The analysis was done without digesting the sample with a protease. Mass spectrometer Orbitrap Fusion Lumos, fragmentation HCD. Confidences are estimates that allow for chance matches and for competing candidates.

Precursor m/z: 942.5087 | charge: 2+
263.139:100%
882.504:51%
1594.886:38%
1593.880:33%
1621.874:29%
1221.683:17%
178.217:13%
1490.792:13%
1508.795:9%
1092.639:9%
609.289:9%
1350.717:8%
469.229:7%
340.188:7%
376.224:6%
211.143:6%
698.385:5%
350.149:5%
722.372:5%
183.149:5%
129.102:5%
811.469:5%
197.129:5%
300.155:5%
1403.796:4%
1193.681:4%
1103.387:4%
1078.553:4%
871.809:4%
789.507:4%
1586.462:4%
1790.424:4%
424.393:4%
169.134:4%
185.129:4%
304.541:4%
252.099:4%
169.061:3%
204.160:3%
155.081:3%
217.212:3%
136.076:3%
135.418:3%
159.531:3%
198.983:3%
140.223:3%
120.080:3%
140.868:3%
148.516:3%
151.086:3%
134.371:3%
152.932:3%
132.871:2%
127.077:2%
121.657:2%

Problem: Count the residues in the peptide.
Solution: 17 residues long.

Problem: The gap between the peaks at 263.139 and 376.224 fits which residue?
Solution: The gap amounts to 113.085; the matching residue is leucine or isoleucine (L/I) at residue mass 113.084.

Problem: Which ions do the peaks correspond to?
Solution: {"y2": 263.14, "b8": 882.50, "a15 M+1": 1594.89, "a15": 1593.88, "b15": 1621.87, "b11": 1221.68, "b14-H2O": 1490.79, "b14": 1508.80, "b10": 1092.64, "b12": 1350.72, "PLEE internal": 469.23, "PLE internal": 340.19, "y3": 376.22, "PL internal": 211.14, "b6": 698.39, "PL-CO internal": 183.15, "b7": 811.47, "b3": 300.16, "a11": 1193.68, "b2": 185.13, "immonium F": 120.08}

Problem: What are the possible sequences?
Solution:
  LADIERIAPLEEGTLPF, probability 99%

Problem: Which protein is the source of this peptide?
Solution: Electrogenic aspartate/glutamate antiporter SLC25A13, mitochondrial (SLC25A13, Q9UJS0), residues 287 to 303.

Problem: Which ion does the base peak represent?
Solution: m/z 263.139 = y2; the last 2 residues (PF), charge 1+.

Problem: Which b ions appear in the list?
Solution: b2, b3, b6, b7, b8, b10, b11, b12, b14 and b15.